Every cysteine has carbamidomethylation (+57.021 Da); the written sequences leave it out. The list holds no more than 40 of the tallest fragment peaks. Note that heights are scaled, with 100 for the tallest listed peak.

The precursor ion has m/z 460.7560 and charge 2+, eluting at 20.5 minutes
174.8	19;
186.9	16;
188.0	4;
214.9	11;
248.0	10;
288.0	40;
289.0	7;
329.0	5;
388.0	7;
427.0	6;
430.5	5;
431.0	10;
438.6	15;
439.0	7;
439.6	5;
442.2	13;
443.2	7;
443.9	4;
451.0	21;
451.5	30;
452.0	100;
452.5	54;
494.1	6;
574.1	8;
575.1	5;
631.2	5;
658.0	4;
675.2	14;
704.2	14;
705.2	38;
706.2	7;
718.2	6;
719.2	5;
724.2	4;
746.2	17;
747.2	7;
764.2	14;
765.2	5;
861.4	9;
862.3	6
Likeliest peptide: RGNVFTAR, fairly confident
Modifications: none | Elemental formula: C39H65N15O11 | Backbone bonds with an ion: 5 of 7 | Neutral mass: 919.497 Da
Ion assignments:
mz,ion
174.8,y1
494.1,y4
248.0,y4^2+
764.2,y7
427.0,b4
574.1,b5
675.2,b6
746.2,b7
329.0,y3-H2O
718.2,a7
288.0,b5^2+ or y5-H2O^2+
452.0,prec-H2O^2+
452.5,prec-NH3^2+
765.2,y7 M+1

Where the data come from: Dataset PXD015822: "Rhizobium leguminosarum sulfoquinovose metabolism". Source organism: Rhizobium cf. leguminosarum. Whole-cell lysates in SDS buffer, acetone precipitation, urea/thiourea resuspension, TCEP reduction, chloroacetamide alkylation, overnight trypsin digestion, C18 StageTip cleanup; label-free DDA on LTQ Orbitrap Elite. Digested with trypsin. Setup: LTQ Orbitrap Elite, CID. The fragment scans are low resolution (about ±0.5 m/z).